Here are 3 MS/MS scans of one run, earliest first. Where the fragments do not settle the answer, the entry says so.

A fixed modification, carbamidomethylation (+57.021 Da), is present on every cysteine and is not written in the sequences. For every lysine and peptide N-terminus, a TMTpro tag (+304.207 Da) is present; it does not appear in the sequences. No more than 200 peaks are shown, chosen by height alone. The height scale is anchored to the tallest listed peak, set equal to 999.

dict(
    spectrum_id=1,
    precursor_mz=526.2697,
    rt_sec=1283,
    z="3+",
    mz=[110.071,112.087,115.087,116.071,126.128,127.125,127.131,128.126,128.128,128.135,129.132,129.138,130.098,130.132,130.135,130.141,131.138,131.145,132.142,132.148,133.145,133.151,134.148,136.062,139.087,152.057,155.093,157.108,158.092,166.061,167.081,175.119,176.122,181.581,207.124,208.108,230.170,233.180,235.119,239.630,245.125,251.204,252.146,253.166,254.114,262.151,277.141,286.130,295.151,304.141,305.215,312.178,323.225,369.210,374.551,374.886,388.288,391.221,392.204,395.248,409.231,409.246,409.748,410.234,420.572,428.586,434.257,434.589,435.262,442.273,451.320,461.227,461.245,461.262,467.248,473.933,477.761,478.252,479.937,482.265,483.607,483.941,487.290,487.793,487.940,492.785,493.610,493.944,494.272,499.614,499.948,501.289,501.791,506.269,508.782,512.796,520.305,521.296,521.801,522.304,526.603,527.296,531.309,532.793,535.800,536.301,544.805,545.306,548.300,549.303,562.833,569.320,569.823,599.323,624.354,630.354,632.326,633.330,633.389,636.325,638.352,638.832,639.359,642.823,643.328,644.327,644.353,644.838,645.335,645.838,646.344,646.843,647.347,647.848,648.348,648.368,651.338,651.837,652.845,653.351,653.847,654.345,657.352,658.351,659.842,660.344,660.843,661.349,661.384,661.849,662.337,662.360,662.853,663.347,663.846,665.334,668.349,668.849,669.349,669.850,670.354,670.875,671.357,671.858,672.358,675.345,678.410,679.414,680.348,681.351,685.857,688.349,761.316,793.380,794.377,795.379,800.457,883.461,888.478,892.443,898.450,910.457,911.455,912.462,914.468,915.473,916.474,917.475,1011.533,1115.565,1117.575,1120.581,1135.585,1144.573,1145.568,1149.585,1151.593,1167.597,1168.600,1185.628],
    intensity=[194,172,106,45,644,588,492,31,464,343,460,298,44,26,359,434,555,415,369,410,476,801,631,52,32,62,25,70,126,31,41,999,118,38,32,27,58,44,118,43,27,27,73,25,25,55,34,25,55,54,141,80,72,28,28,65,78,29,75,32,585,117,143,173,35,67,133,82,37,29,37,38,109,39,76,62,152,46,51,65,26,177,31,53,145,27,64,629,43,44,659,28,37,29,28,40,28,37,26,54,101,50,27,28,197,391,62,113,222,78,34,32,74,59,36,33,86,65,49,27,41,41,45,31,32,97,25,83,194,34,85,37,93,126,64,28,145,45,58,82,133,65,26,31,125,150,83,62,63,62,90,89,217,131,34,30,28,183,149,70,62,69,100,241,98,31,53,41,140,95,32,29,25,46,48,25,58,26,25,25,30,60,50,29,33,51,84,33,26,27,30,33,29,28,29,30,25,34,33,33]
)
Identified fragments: {"175.119": "y1 +R", "312.178": "y2 +H", "409.231": "y3 +P", "434.257": "b1 +E", "548.300": "b2 +N", "661.384": "b3 +L", "409.246": "b4 2+ +R", "501.289": "b6 2+ +PS", "157.108": "y1-H2O", "158.092": "y1-NH3", "295.151": "y2-NH3", "391.221": "y3-H2O", "392.204": "y3-NH3", "478.252": "y4-H3PO4", "239.630": "y4-H3PO4 2+", "662.337": "y6-H3PO4", "644.353": "b3-NH3", "800.457": "b4-NH3", "535.800": "b7-H3PO4 2+", "520.305": "a2", "633.389": "a3", "493.610": "p-H3PO4 3+", "110.071": "imm(H)", "112.087": "imm(R-NH3)", "305.215": "tag ion", "126.128": "reporter", "127.125": "reporter", "127.131": "reporter", "128.126": "reporter", "128.128": "reporter", "128.135": "reporter", "129.132": "reporter", "129.138": "reporter", "130.132": "reporter", "130.135": "reporter", "130.141": "reporter", "131.138": "reporter", "131.145": "reporter", "132.142": "reporter", "132.148": "reporter", "133.145": "reporter", "133.151": "reporter", "134.148": "reporter", "176.122": "y1 13C", "410.234": "y3 13C", "435.262": "b1 13C", "549.303": "b2 13C"}
Peptide candidates: {"ENLRPSS[Phospho]PHR": "almost certain, 98%"}
Formula: C57[13C]7H107N20[15N]2O22P; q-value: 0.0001

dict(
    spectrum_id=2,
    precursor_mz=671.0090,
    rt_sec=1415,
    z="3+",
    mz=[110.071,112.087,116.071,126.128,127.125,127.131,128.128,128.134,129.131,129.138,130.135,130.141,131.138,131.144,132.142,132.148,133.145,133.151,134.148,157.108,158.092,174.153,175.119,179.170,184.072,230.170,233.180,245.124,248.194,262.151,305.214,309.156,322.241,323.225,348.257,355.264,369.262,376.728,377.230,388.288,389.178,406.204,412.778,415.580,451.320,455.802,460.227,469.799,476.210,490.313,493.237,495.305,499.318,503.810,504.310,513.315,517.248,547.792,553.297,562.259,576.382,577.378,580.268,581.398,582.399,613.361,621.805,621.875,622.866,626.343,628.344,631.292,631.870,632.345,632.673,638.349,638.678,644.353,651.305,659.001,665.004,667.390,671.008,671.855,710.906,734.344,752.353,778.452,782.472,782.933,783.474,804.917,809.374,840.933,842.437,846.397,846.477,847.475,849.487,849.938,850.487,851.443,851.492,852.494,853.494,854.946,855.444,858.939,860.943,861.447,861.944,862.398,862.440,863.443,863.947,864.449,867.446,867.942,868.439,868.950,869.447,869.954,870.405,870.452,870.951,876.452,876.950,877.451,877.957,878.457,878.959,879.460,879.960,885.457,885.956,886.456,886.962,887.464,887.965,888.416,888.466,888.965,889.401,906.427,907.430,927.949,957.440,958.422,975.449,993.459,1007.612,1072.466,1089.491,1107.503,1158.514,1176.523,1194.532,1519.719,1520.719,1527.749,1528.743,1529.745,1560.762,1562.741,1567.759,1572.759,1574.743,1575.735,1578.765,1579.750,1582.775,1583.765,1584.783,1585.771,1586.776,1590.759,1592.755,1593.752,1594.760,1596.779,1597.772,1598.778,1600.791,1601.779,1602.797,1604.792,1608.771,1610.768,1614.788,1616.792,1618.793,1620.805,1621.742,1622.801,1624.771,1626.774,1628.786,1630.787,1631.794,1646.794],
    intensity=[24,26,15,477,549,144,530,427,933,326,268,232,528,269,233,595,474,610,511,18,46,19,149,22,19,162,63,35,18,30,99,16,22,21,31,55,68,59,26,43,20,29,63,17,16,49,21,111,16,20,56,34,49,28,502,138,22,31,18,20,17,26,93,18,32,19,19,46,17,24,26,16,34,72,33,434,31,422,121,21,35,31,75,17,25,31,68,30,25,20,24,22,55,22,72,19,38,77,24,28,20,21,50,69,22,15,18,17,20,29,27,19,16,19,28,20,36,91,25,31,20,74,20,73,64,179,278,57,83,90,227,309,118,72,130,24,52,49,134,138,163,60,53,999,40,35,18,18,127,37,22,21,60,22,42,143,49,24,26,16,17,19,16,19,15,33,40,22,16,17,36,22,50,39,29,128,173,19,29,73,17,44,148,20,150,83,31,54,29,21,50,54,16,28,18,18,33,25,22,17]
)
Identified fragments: {"175.119": "y1 +R", "262.151": "y2 +S", "406.204": "y4 +GS", "493.237": "y5 +S", "580.268": "y6 +S", "651.305": "y7 +A", "752.353": "y8 +T", "809.374": "y9 +G", "906.427": "y10 +P", "369.262": "b1 2+ +K", "412.778": "b2 2+ +S", "469.799": "b3 2+ +N", "553.297": "b4 2+ +S[Phospho]", "157.108": "y1-H2O", "158.092": "y1-NH3", "245.124": "y2-NH3", "389.178": "y4-NH3", "476.210": "y5-NH3", "562.259": "y6-H2O", "734.344": "y8-H2O", "888.416": "y10-H2O", "889.401": "y10-NH3", "975.449": "y11-H3PO4", "1089.491": "y12-H3PO4", "1176.523": "y13-H3PO4", "1007.612": "b4-H3PO4", "504.310": "b4-H3PO4 2+", "631.870": "b7-H3PO4 2+", "667.390": "b8-H3PO4 2+", "710.906": "b9-H3PO4 2+", "782.933": "b11-H3PO4 2+", "638.349": "p-H3PO4 3+", "665.004": "p-H2O 3+", "671.008": "p 3+", "112.087": "imm(R-NH3)", "305.214": "tag ion", "126.128": "reporter", "127.125": "reporter", "127.131": "reporter", "128.128": "reporter", "128.134": "reporter", "129.131": "reporter", "129.138": "reporter", "130.135": "reporter", "130.141": "reporter", "131.138": "reporter", "131.144": "reporter", "132.142": "reporter", "132.148": "reporter", "133.145": "reporter", "133.151": "reporter", "134.148": "reporter", "638.678": "p-H3PO4 3+ 13C", "907.430": "y10 13C"}
Peptide candidates: {"KSNS[Phospho]PGTASSGSSR": "almost certain, 99%"}
Formula: C66[13C]14H138N21[15N]4O32P

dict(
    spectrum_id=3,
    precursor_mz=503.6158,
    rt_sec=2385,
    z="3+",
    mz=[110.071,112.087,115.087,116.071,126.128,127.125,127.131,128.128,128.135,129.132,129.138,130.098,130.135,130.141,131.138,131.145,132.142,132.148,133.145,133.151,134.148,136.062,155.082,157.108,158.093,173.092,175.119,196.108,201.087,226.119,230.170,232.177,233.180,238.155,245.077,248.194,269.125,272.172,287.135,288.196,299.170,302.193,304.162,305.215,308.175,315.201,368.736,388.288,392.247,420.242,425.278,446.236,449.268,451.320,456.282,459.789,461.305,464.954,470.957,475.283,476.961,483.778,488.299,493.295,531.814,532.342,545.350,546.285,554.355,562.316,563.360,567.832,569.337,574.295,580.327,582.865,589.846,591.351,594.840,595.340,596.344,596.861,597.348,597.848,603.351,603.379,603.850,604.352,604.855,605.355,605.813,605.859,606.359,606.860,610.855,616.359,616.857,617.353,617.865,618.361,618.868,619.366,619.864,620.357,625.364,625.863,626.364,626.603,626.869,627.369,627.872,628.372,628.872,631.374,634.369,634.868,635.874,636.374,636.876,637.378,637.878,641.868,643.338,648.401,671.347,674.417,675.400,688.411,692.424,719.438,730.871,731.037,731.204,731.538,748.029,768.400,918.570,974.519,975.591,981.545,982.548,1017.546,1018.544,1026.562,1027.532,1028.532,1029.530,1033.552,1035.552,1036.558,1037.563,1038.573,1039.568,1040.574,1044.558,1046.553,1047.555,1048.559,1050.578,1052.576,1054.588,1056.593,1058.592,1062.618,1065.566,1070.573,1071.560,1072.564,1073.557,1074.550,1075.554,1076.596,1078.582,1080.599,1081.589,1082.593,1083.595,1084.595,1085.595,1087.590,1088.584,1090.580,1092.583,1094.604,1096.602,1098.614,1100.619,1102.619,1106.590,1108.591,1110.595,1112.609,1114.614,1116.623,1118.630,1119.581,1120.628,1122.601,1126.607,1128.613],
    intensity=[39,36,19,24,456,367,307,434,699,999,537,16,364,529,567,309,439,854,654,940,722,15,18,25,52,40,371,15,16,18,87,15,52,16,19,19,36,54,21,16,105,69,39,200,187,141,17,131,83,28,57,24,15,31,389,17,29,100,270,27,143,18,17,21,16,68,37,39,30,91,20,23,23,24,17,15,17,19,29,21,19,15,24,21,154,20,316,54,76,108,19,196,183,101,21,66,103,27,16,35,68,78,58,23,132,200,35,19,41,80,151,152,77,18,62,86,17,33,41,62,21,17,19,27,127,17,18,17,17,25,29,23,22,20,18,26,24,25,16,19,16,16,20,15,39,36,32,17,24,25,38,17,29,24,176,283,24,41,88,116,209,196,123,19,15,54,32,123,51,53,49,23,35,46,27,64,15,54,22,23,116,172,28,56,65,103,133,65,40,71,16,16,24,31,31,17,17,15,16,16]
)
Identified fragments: {"175.119": "y1 +R", "304.162": "y2 +E", "368.736": "y3 2+ +K", "425.278": "y4 2+ +L", "392.247": "b1 +S", "493.295": "b2 +T", "157.108": "y1-H2O", "158.093": "y1-NH3", "287.135": "y2-NH3", "719.438": "y3-NH3", "918.570": "y5-H3PO4", "459.789": "y5-H3PO4 2+", "475.283": "b2-H2O", "562.316": "b3-H3PO4", "675.400": "b4-H3PO4", "554.355": "b5-H3PO4 2+", "470.957": "p-H3PO4 3+", "112.087": "imm(R-NH3)", "305.215": "tag ion", "126.128": "reporter", "127.125": "reporter", "127.131": "reporter", "128.128": "reporter", "128.135": "reporter", "129.132": "reporter", "129.138": "reporter", "130.135": "reporter", "130.141": "reporter", "131.138": "reporter", "131.145": "reporter", "132.142": "reporter", "132.148": "reporter", "133.145": "reporter", "133.151": "reporter", "134.148": "reporter"}
Peptide candidates: {"STS[Phospho]LKER": "about even, 50%", "ST[Phospho]SLKER": "about even, 45%"}
These differ only in where the modification sits.

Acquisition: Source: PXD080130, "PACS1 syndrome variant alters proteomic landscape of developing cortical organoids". The origin of the sample is Homo sapiens. Recorded for this sample: material: cortical organoids. The protein sample was treated with trypsin for digestion. Fragmentation was carried out by HCD, with Orbitrap Fusion Lumos as the instrument.